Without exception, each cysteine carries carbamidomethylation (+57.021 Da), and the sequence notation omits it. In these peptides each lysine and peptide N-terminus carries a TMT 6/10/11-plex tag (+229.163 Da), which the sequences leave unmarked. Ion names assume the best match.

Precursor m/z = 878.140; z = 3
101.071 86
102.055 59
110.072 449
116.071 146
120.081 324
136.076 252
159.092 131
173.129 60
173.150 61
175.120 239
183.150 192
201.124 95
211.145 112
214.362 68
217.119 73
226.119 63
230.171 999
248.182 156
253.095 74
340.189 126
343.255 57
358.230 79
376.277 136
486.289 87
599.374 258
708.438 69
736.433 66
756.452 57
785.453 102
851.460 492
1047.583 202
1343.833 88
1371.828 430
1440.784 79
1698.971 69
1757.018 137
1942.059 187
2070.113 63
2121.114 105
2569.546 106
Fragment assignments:
imm Q: 101.071
imm E: 102.055
y(1): 116.071
imm F: 120.081
imm W: 159.092
y(2): 217.119
whole tag: 230.171
b(2): 358.230
b(5): 599.374
b(6): 785.453
Suggested sequence: AGLGAWVEKPTEQDQFSLTP
Conf.: highly likely, 90%
Other contenders: none
Mods: only the fixed ones
Elemental formula: C114[13C]8H188N26[15N]2O36
Intensity explained: 34%
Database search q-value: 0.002
Protein's organism: Homo sapiens
Order not shown by the fragments: A1-G2, L3-A5, V7-L18

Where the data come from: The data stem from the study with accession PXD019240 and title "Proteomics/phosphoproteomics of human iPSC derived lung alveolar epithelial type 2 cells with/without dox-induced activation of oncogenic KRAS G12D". The origin of the sample is Homo sapiens. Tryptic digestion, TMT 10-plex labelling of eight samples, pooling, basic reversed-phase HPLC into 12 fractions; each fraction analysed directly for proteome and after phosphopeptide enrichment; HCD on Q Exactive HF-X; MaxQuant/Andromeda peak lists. Sample details: strain: iPSC line with NKX2-1 GFP and SFTPC tdTomato reporters; material: iPSC-derived alveolar epithelial type 2 cells; genotype: doxycycline-inducible KRAS G12D in AAVS1; extract: whole proteome; tmt mix: doxycycline vs vehicle. The digestion used trypsin. The instrument in this experiment was Q Exactive HF-X. Multiply charged fragments may be listed at their singly charged m/z, since the data were charge-deconvoluted.